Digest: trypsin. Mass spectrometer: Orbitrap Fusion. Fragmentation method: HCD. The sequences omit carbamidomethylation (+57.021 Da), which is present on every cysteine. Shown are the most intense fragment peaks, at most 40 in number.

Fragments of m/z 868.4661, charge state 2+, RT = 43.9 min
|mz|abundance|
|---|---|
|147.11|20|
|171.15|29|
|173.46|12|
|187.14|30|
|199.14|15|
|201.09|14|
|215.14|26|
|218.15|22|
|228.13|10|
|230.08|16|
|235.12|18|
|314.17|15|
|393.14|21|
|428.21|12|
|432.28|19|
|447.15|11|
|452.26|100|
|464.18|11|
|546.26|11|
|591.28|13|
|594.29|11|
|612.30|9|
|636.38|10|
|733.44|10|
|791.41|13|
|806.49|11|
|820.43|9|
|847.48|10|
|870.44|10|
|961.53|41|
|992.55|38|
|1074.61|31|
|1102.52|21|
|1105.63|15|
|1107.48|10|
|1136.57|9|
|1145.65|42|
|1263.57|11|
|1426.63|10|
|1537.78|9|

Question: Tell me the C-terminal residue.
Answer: K, that is, lysine.

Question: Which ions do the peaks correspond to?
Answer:
y1 147.11
y2 218.15
y4 432.28
y7 733.44
y8 847.48
y9 961.53
y10 1074.61
y11 1145.65
y14 1537.78
b2 199.14
b3 314.17
b4 428.21
b5 591.28
a2 171.15
int. DNY 393.14
int. DNYA 464.18

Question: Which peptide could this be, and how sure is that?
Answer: VVDNYAINNSTLTIAK
Probability: 99%
Competing matches: none in contention